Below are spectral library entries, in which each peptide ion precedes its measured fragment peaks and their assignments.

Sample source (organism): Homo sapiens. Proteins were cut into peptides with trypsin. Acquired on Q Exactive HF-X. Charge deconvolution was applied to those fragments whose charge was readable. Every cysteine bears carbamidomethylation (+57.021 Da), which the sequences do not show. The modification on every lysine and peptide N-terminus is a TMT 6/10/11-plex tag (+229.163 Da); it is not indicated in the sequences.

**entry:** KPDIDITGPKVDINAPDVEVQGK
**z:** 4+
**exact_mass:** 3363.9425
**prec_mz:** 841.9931
101.071=3 [immonium Q]
110.071=3
120.081=2
176.160=3
201.123=3 [int DI-28]
213.087=16 [int PD]
214.744=7
228.134=4 [int IN]
229.118=3 [int DI]
230.170=26 [tag ion]
248.181=3
284.160=2
312.155=10 [int PDV]
376.276=14 [y1]
402.184=5
433.297=47 [y2]
441.198=11 [int PDID]
543.346=8 [y3-18]
544.330=11 [y3-17]
559.434=6 [a1]
561.356=48 [y3]
587.428=23 [b1]
649.890=3 [b8(2+)]
660.425=31 [y4]
726.435=4
789.470=19 [y5]
799.508=48 [b3]
888.537=8 [y6]
912.593=3 [b4]
923.577=2
1003.564=5 [y7]
1027.620=66 [b5]
1054.607=6
1100.616=28 [y8]
1140.705=13 [b6]
1161.153=2 [y18-17(2+)]
1171.651=2 [y9]
1241.752=15 [b7]
1285.695=3 [y10]
1380.756=3
1398.775=5 [y11]
1619.851=3
1678.920=2
1683.479=3
1753.084=8 [b10]
1810.051=6
1824.159=3 [a11]
1852.153=11 [b11]
1948.158=5
1967.180=95 [b12]
2080.265=14 [b13]
2166.314=11 [a14]
2194.307=100 [b14]
2225.257=3 [y17]
2237.351=15 [a15]
2265.345=73 [b15]
2338.343=5 [y18]
2460.420=10
2477.425=59 [b17]
2524.427=15
2576.486=2 [b18]
2705.536=13 [b19]
3208.831=5
3211.833=2
Estimated probability: 99%

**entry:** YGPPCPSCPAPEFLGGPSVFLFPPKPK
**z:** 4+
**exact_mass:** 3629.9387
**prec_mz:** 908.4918
110.071=4
120.081=10 [immonium F]
133.043=5 [immonium C(cam)]
141.102=2 [int PA-28]
167.082=3 [int PS-18]
169.097=3 [int PA]
175.119=2
184.108=2
185.092=5 [int PS]
199.108=5 [int PE-28]
227.103=17 [int PE]
230.170=12 [tag ion]
233.165=3 [int FL-28]
236.103=4
261.160=2 [int FL]
266.150=3 [int PAP]
294.181=3
301.150=2
327.112=5
329.128=5 [int CPA]
374.171=15 [int PEF]
376.276=5 [y1]
380.193=2
393.233=4 [b1]
395.193=2 [int PAPE]
450.255=8 [b2]
459.260=2
473.328=13 [y2]
487.254=2 [int PEFL]
547.308=10 [b3]
552.371=6 [int PPK]
640.346=2
661.387=4
671.384=16
692.345=3
713.383=4
776.395=8 [a5]
804.391=33 [b5]
830.587=3 [y3]
866.439=3
883.463=8
884.466=17
890.410=3
927.640=11 [y4]
970.464=3 [b7-18]
988.476=5 [b7]
1024.692=100 [y5]
1057.495=3
1084.583=3
1118.564=3
1120.512=4 [a8]
1148.508=14 [b8]
1171.760=19 [y6]
1185.629=3
1259.619=9
1277.628=5
1284.843=4 [y7]
1288.598=5 [a10]
1316.595=11 [b10]
1424.691=2
1431.914=12 [y8]
1815.975=4 [precursor(2+)]
1829.105=2 [y13]
4383.429=4
Estimated probability: 99%